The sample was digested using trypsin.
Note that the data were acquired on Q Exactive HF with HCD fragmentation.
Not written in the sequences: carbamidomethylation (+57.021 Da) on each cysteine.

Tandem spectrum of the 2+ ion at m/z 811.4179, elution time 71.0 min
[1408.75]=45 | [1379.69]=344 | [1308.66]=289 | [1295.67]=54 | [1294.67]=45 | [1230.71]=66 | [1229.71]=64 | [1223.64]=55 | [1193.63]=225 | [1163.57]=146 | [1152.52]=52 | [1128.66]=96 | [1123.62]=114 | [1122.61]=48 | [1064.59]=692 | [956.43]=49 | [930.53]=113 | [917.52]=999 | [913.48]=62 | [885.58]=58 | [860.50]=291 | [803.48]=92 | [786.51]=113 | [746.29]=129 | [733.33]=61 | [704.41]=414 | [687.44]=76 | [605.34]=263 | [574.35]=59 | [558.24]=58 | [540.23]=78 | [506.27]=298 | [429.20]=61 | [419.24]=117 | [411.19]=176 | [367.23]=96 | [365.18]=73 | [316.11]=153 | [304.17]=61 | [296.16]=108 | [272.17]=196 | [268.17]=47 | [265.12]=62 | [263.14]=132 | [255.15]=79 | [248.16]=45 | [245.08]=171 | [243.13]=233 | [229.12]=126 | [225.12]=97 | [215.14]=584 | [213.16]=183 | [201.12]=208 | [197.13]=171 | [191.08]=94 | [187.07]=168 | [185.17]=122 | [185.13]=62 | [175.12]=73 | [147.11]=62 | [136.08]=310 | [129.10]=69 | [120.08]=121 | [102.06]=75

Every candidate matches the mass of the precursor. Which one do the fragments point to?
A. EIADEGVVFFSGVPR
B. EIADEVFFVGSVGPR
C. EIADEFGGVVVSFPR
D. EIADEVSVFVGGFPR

It is C, EIADEFGGVVVSFPR. Matched ions (b and y): 9 for A, 9 for B, 16 for C and 10 for D.

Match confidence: almost certain
Assigned peaks: 175.12 y1, 272.17 y2, 419.24 y3, 506.27 y4, 605.34 y5, 704.41 y6, 803.48 y7, 860.50 y8, 917.52 y9, 1064.59 y10, 1193.63 y11, 1308.66 y12, 1379.69 y13, 243.13 b2, 429.20 b4, 558.24 b5, 255.15 y2-NH3, 225.12 b2-H2O, 296.16 b3-H2O, 411.19 b4-H2O, 540.23 b5-H2O, 102.06 a1, 215.14 a2, 185.13 int IA, 187.07 int AD, 245.08 int DE, 316.11 int ADE, 120.08 imm F